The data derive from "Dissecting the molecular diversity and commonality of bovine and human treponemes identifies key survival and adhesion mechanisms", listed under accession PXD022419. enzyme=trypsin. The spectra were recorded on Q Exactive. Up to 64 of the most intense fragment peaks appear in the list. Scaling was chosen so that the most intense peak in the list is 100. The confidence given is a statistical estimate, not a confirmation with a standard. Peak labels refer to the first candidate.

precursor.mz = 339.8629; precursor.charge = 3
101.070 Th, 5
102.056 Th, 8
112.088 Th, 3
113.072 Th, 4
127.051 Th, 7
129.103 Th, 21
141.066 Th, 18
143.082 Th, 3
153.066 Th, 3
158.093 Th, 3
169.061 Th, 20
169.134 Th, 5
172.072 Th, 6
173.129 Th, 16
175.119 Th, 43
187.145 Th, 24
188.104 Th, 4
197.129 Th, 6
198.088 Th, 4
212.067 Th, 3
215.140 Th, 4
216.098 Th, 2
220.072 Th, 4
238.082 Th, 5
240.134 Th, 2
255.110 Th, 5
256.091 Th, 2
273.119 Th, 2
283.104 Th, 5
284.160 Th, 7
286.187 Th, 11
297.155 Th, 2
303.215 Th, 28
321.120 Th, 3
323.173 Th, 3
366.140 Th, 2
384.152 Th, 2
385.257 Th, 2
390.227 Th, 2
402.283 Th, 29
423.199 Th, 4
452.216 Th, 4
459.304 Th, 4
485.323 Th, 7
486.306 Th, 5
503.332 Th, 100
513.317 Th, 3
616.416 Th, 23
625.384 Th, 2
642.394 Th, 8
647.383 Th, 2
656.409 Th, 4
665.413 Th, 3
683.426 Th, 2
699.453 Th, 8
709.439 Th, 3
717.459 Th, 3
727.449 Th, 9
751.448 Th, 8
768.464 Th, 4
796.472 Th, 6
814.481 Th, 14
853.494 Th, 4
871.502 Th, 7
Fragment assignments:
175.119  y1+
303.215  y2+
402.283  y3+
503.332  y4+
616.416  y5+
717.459  y6+
158.093  y1-NH3+
286.187  y2-NH3+
385.257  y3-NH3+
485.323  y4-H2O+
486.306  y4-NH3+
699.453  y6-H2O+
814.481  y7-NH3+
871.502  y8-NH3+
169.061  b2-H2O+
283.104  b3-H2O+
384.152  b4-H2O+
102.056  a1+
273.119  a3+
172.072  int(GN)
187.145  int(TL-CO)
188.104  int(NT-CO)
197.129  int(TL-H2O)
198.088  int(NT-H2O)
215.140  int(TL)
216.098  int(NT)
112.088  R-NH3 immonium
Ranking: {"EGNTLTVKR": "confident"}
Molecular formula: C42H76N14O15
Monoisotopic mass: 1016.5615 Da
Precursor error: +5.3 ppm
Share of listed intensity explained: 66%
Bond coverage: 6 of 8
Protein: Electron transfer flavoprotein alpha/beta-subunit N-terminal domain-containing protein (HMPREF9195_00089, A0AA87NU80)